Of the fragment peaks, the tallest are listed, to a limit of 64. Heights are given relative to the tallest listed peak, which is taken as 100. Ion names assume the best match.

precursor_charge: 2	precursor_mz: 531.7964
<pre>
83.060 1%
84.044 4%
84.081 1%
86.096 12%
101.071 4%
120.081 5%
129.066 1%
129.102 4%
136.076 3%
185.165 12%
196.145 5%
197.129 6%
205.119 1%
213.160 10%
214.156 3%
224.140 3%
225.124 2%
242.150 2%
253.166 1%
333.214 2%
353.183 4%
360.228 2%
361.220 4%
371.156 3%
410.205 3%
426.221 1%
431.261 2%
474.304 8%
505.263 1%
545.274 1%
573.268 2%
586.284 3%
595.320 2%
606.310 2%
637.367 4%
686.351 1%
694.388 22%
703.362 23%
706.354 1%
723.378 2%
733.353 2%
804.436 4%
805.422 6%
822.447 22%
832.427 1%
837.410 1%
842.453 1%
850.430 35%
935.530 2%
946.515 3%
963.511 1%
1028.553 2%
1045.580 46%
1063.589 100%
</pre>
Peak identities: 850.430 is y8+; 703.362 is y7+; 185.165 is a2+; 86.096 is L/I immonium; 213.160 is b2+; 120.081 is F immonium; 371.156 is internal PTGD; 586.284 is internal PTGDSK; 360.228 is b3+; 606.310 is y6+; 333.214 is y3+; 963.511 is y9+; 505.263 is y5+; 84.081 is K-NH3 immonium; 832.427 is y8-H2O+
Sequences that fit:
1. VIFPTGDSKV | 99%
PTMs: none
Chemical formula: C49H79N11O15
Calculated mass: 1061.5757 Da
Mass error: +2.4 ppm
Intensity explained: 29%
Taxon: Homo sapiens
Measured neutral mass: 1061.578 Da
Order taken from the database: G6-D7, S8-V10
Likely interfering peptide: QLQGYLRSV (2+), giving 205.119 is y2+; 242.150 is b2+; 361.220 is y3+; 474.304 is y4+; 637.367 is y5+; 694.388 is y6+; 822.447 is y7+; 935.530 is y8+; 946.515 is b8+

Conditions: Biological source: Homo sapiens. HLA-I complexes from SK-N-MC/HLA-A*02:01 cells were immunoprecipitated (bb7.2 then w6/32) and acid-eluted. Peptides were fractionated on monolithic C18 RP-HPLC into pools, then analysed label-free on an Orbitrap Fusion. The sample: run type: fraction series; strain: SK-N-MC expressing HLA-A*02:01; material: cells; health: Ewing sarcoma; treatment: untreated; extract: HLA class I peptides (bb7.2 immunoprecipitation); fraction: 9. Digestion protocol: none (no protease). The instrument in this experiment was Orbitrap Fusion.